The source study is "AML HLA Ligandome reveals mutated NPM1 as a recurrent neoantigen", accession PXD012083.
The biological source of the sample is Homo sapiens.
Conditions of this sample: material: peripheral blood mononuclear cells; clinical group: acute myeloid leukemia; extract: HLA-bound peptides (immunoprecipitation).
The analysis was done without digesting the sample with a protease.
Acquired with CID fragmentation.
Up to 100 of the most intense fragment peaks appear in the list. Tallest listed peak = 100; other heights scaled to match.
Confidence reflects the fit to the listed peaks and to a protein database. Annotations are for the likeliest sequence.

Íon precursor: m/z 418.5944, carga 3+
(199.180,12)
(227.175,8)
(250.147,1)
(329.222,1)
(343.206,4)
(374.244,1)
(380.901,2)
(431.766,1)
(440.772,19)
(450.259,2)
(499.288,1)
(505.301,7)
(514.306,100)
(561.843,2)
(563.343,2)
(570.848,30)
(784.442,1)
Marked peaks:
| m/z | ion |
|---|---|
| 499.288 | y5 |
| 250.147 | y5++ |
| 440.772 | y8++ +PRK |
| 514.306 | y9++ +F |
| 343.206 | y9+++ |
| 570.848 | y10++ +L |
| 380.901 | y10+++ |
| 227.175 | b2 +IL |
| 374.244 | b3 +F |
| 431.766 | y8-H2O++ |
| 505.301 | y9-H2O++ |
| 561.843 | y10-H2O++ |
| 199.180 | a2 |
Peptide: ILFPRKPSAPK, probability 90%
Modified residues: none
Chemical formula: C60H100N16O13
Monoisotopic mass: 1252.7656 Da
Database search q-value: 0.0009
Organism: Homo sapiens
Order taken from the database: P4-K6, P7-K11